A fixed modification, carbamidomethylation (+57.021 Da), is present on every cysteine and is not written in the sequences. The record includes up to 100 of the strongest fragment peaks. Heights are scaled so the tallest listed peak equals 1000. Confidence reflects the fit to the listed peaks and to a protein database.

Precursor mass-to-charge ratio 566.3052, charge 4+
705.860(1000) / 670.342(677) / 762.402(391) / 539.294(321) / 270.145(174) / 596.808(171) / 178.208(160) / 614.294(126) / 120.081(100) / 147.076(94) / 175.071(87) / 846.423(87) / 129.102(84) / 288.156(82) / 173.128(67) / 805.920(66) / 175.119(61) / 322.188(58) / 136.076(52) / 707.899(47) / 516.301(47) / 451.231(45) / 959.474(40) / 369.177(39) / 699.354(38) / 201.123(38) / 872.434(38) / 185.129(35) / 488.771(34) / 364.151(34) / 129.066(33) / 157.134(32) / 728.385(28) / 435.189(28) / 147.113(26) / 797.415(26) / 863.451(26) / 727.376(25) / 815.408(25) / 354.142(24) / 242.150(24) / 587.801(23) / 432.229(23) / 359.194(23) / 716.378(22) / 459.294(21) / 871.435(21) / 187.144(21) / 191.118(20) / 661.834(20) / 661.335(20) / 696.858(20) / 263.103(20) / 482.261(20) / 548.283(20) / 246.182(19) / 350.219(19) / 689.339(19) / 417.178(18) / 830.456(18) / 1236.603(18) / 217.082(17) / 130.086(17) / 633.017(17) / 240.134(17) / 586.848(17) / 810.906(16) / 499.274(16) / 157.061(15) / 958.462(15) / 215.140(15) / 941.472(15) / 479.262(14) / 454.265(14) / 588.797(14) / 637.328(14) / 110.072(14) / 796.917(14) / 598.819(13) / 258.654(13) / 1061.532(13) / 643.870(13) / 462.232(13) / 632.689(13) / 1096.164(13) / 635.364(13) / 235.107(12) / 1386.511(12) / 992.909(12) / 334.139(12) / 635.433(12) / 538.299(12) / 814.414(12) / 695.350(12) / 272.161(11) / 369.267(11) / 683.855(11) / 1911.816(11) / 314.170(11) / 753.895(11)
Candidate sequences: unidentified
Observed mass: 2261.192 Da

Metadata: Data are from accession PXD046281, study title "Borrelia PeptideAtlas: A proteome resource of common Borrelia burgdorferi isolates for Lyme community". The sample was taken from Borreliella burgdorferi. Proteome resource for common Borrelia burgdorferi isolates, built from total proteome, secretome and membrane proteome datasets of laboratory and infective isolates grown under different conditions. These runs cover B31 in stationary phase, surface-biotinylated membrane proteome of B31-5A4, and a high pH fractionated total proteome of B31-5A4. Sample conditions: run type: fraction series; strain: B31-5A4; extract: total proteome, high pH reversed-phase fractionation; fraction: fraction 7.